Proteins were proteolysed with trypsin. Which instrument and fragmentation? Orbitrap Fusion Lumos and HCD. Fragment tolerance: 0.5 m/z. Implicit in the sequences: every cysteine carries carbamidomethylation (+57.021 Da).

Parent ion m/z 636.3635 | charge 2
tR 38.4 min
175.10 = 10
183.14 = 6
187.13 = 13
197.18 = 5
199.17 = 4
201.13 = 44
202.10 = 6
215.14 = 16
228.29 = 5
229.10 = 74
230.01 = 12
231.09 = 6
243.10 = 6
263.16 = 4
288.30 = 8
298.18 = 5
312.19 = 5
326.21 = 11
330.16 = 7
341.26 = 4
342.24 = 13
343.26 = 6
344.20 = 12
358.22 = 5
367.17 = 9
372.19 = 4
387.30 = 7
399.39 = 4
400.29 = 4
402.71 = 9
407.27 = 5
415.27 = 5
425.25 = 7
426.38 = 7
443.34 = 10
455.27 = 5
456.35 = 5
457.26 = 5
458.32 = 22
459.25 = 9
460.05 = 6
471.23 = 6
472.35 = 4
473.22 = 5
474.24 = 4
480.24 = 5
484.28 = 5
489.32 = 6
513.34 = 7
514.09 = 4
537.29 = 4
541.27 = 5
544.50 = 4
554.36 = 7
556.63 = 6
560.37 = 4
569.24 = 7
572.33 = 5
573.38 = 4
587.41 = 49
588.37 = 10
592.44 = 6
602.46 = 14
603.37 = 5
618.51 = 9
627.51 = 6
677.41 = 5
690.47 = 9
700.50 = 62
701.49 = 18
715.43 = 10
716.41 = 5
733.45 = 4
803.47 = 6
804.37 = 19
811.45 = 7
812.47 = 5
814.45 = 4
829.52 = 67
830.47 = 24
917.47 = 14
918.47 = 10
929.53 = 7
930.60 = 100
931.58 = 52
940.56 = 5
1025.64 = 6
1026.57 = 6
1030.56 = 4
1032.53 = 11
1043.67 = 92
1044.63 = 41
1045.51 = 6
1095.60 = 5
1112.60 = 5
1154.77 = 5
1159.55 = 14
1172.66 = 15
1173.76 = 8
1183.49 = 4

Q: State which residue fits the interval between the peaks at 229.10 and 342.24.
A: With a residue mass of 113.08, leucine or isoleucine (L/I) matches the gap of 113.14.

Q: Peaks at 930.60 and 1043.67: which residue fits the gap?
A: Subtraction gives 113.07, which matches the residue mass of leucine or isoleucine (L/I) (113.08).

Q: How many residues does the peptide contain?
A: The peptide has 11 residues.

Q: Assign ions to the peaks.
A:
- y1, 175.10
- a2, 201.13
- b2, 229.10
- y2, 288.30
- b3, 342.24
- y3, 387.30
- b4-H2O, 425.25
- b4, 443.34
- y4, 458.32
- y4 isotope, 459.25
- b5-H2O, 554.36
- b5, 572.33
- y5, 587.41
- y5 isotope, 588.37
- y6, 700.50
- y6 isotope, 701.49
- y7-H2O, 811.45
- b7, 814.45
- y7, 829.52
- y7 isotope, 830.47
- y8, 930.60
- y8 isotope, 931.58
- y9-H2O, 1025.64
- y9, 1043.67
- y9 isotope, 1044.63
- y10-H2O, 1154.77
- y10, 1172.66
- y10 isotope, 1173.76

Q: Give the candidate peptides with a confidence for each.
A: VELTEIEAVIR (very high)

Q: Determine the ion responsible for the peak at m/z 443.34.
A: The peak at m/z 443.34 is assigned to b4, which represents the first 4 residues (VELT), charge 1+.

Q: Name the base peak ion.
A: Ion y8 is the peak at m/z 930.60: the last 8 residues (TEIEAVIR), charge 1+.

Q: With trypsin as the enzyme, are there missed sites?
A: None.

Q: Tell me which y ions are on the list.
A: y1, y2, y3, y4, y5, y6, y7, y8, y9 and y10.